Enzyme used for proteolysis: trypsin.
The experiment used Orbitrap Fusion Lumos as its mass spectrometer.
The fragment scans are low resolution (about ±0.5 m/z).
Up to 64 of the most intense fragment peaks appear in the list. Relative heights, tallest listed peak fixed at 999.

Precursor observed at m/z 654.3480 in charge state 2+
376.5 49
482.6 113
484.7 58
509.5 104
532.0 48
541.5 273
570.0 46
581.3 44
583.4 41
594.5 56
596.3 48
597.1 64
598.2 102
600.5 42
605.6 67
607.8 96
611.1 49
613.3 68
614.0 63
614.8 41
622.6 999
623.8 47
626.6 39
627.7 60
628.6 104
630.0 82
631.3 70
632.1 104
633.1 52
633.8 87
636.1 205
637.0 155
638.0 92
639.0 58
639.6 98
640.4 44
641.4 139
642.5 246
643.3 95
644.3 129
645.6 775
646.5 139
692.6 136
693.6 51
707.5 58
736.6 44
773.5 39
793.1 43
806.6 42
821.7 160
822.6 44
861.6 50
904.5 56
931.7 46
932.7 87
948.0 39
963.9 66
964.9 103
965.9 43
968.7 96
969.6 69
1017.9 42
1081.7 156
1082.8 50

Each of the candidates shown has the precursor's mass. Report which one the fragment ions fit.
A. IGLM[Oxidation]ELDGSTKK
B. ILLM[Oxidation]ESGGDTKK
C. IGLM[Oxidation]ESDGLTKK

ILLM[Oxidation]ESGGDTKK, option B.

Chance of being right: 0.99
Annotation:
mz,ion
645.6,precursor-H2O^2
541.5,y10^2
821.7,y8
1081.7,y10
692.6,y7
598.2,y11^2
968.7,y9
932.7,b9
969.6,y9 13C
605.6,y6
693.6,y7 13C
1082.8,y10 13C
376.5,y3
822.6,y8 13C